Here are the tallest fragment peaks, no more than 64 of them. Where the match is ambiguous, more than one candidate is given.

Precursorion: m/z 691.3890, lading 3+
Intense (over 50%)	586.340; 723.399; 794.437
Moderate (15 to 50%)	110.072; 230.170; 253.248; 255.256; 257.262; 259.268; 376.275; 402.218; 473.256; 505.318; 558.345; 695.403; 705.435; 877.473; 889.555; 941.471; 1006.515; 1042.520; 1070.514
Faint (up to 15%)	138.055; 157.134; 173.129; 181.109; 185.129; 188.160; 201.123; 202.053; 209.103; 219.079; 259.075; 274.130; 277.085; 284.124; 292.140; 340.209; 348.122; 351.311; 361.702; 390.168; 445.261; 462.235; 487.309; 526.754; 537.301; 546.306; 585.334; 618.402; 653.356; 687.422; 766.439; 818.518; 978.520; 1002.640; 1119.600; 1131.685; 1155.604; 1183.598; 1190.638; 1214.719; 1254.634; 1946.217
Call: (tmt)-GDALHAM(ox)ELALSLEK(tmt) (99%)
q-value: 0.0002
Annotation:
110.07 → H immonium
157.13 → internal-AL-28
173.13 → internal-LS-28
181.11 → internal-HA-28
185.13 → internal-AL
201.12 → internal-LS
209.10 → internal-HA
219.08 → internal-AM(ox)
230.17 → whole tag
259.08 → internal-M(ox)E-18
277.09 → internal-M(ox)E
348.12 → internal-AM(ox)E
376.28 → y1
390.17 → internal-M(ox)EL
402.22 → b2
445.26 → a3
462.24 → b7-18^2+
473.26 → b3
487.31 → y2-18
505.32 → y2
526.75 → b8-18^2+
558.35 → a4
586.34 → b4
618.40 → y3
687.42 → y4-18
695.40 → a5
705.44 → y4
723.40 → b5
766.44 → a6
794.44 → b6
818.52 → y5
877.47 → b7-64
889.56 → y6
941.47 → b7
1002.64 → y7
1006.52 → b8-64
1042.52 → a8
1070.51 → b8
1119.60 → b9-64
1131.69 → y8
1155.60 → a9
1183.60 → b9
1190.64 → b10-64
1214.72 → y9-64
1254.63 → b10

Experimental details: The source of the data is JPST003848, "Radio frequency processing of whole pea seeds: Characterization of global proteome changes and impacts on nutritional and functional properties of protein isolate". Origin (species): Lathyrus oleraceus subsp. oleraceus. Peptides were produced with trypsin as the protease. The mass spectrometer was Q Exactive.